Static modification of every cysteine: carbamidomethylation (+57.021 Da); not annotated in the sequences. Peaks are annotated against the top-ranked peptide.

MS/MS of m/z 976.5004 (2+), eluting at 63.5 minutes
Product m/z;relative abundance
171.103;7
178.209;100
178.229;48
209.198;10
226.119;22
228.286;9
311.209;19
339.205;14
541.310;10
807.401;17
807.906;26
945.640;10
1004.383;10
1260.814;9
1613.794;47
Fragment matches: [(1613.794, "y(14)"), (807.906, "y(14)++ isotope"), (226.119, "b(3)"), (311.209, "a(4)"), (807.401, "y(14)++"), (339.205, "b(4)"), (541.310, "y(5)")]
Likeliest peptide: APGIPSGMETLK[+114.0429]DTPAPR (60%)
Neutral mass: 1950.986 Da

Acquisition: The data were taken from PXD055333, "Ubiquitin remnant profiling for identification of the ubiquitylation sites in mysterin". This sample is of Homo sapiens origin. Digestion enzyme: trypsin. Instrument: Orbitrap Fusion Lumos (fragmentation by HCD).